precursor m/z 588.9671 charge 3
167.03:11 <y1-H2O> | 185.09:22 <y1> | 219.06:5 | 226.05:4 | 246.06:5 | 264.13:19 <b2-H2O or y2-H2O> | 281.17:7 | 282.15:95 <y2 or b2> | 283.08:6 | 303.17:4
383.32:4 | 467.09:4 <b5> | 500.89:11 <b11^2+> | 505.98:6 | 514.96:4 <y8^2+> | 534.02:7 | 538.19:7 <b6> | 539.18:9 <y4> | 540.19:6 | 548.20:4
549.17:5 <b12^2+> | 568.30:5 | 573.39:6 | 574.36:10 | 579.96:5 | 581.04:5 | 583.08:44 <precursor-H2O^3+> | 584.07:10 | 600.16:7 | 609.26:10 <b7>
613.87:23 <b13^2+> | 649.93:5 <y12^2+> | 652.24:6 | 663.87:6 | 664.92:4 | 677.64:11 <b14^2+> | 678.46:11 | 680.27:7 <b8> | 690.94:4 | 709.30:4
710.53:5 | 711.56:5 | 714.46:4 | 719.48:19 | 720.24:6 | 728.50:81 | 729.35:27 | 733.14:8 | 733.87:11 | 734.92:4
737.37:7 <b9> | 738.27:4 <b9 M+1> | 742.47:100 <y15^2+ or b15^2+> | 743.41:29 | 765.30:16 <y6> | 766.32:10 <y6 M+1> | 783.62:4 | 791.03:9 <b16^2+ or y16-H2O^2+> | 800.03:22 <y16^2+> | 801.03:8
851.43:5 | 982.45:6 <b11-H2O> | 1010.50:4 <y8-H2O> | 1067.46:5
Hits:
* R[Label:13C(6)15N(4)]DGGAAAAGPR[Label:13C(6)15N(4)]PEQEPR[Label:13C(6)15N(4)] - confident, 99%
Formula: C52[13C]18H115N15[15N]12O25
Share of listed intensity explained: 56%
Cleavages seen: 11 of 16
Protein: E3 ubiquitin-protein ligase RNF169 (RNF169, Q8NCN4)
Observed mass: 1763.879 Da

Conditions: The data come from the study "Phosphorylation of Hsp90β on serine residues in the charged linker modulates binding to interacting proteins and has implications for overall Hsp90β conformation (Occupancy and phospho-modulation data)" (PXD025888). The material is from Homo sapiens. The mass spectrometer used for acquisition was Orbitrap Fusion. Fragments were measured at unit resolution, so match them within 0.5 m/z.